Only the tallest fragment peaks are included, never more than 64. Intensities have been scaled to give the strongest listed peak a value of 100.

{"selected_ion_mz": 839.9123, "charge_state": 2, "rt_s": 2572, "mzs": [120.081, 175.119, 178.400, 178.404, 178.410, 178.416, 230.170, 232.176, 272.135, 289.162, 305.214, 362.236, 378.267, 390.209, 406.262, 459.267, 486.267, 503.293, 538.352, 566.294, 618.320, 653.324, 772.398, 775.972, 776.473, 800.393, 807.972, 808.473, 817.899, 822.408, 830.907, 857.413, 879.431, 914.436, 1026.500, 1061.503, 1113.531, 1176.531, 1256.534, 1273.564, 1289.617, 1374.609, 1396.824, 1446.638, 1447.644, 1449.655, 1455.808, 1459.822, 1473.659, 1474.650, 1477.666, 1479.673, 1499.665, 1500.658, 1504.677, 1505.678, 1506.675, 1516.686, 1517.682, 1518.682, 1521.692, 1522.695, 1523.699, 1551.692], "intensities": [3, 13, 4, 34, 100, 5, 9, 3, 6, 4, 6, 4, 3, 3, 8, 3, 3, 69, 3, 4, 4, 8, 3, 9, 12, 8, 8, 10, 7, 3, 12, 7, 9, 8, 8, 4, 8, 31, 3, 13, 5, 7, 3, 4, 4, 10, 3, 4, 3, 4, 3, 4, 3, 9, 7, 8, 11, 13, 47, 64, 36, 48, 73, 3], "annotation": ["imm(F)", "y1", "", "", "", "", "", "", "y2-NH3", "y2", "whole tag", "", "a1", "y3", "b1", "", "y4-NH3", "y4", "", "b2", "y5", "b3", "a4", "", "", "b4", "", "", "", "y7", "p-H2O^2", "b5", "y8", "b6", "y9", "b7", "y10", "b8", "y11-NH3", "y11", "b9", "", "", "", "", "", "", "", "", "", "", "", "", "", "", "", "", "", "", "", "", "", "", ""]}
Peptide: [+304.2071]-TC[+57.0215]SFGGFDLTNR
Conf.: high
Calculated mass: 1677.8105 Da
Matched intensity: 30%
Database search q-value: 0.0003
Protein match: SAM and SH3 domain-containing protein 1 (SASH1, O94885)
Protein's organism: Homo sapiens
Measured neutral mass: 1677.810 Da
Order taken from the database: none

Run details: Sample from Homo sapiens. Sample conditions: strain: HCT116; material: cell lysate; extract: soluble fraction after 48-58 °C heat gradient; multiplexed treatments: water control, O-acetyl-ADP-ribose, ADP-ribose, nicotinamide, NAD, AMP (1 mM each). The protease used was trypsin. The fragmentation method was HCD, and the measurements were made on Orbitrap Fusion Lumos.